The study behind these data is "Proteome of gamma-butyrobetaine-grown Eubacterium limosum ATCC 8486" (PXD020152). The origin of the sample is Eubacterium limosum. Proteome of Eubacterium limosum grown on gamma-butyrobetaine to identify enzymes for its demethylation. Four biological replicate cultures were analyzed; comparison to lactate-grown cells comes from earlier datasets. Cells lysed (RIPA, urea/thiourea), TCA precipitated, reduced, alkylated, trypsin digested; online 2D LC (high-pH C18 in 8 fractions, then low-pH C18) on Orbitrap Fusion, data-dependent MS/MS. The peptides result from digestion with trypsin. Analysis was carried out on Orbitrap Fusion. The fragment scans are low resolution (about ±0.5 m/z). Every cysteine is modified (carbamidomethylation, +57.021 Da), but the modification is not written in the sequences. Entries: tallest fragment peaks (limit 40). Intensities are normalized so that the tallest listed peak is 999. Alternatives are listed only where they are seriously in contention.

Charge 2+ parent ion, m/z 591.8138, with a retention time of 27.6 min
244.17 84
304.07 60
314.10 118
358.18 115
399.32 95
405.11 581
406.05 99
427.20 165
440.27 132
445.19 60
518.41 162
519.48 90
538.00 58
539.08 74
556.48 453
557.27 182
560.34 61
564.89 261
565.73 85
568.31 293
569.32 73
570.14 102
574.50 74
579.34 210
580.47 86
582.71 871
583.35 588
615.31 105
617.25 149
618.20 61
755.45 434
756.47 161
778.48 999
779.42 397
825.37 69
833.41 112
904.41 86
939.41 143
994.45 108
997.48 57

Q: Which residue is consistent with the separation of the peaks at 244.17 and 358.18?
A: Spacing 114.01 -> asparagine (N), residue mass 114.04.

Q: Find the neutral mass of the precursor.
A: Result 1181.613 Da; calc: (m/z − 1.00728) × 2.

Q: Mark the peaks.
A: {"244.17": "y2", "358.18": "y3", "568.31": "y5", "778.48": "y7", "440.27": "y8(2+)", "994.45": "y9", "304.07": "b3", "405.11": "b4", "615.31": "b6", "825.37": "b8", "939.41": "b9", "582.71": "precursor-H2O(2+)", "406.05": "b4 iso1", "569.32": "y5 iso1", "779.42": "y7 iso1"}

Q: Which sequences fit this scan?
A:
1) GMDTPLPINPK (very high)

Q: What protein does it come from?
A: Corrinoid activation enzyme RamQ (ramQ, P0DX10), residues 295 to 305; number of other genes with the same peptide: 2.

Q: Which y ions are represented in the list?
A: y2, y3, y5, y7, y8 and y9.

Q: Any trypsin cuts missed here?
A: Zero missed sites.